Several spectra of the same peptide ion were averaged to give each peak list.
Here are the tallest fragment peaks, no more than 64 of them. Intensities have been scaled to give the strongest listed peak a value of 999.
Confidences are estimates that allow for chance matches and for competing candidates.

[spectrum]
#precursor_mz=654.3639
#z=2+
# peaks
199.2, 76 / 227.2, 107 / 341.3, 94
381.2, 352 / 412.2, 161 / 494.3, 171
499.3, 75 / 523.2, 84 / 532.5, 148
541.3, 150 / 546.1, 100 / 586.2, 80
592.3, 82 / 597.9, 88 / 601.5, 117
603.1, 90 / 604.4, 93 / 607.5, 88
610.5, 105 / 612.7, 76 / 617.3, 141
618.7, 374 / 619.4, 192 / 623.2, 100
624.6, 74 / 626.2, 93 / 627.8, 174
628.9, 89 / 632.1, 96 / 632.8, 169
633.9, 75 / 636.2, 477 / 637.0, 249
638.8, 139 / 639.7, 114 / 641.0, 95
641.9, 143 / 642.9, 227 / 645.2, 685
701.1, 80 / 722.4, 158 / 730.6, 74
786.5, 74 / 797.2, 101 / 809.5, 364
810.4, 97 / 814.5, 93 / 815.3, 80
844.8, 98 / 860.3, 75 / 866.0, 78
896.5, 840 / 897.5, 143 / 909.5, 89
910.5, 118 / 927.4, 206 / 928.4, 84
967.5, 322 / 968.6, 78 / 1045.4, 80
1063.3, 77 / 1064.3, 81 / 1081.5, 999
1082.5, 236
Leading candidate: LLNASSDILSFK
Probability correct: 99%
Modified residues: none
Calculated monoisotopic mass: 1306.7133 Da
Source protein: Exosome complex component rrp42 (rrp42, O60124)
Organism: Schizosaccharomyces pombe
Order not shown by the fragments: S10-K12
Labelled peaks:
* 199.2 = a2
* 227.2 = b2
* 341.3 = b3
* 381.2 = y3
* 412.2 = b4
* 494.3 = y4
* 499.3 = b5
* 541.3 = y10^2+
* 586.2 = b6
* 597.9 = y11^2+
* 607.5 = y5
* 645.2 = precursor-H2O^2+
* 722.4 = y6
* 786.5 = a8
* 809.5 = y7
* 810.4 = y7 isotope
* 814.5 = b8
* 896.5 = y8
* 897.5 = y8 isotope
* 909.5 = b9-H2O
* 910.5 = b9-NH3
* 927.4 = b9
* 928.4 = b9 isotope
* 967.5 = y9
* 968.6 = y9 isotope
* 1081.5 = y10
* 1082.5 = y10 isotope

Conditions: The sample is from Schizosaccharomyces pombe. For these spectra the fragmentation method was CID. MS2 resolution: low (0.5 m/z tolerance).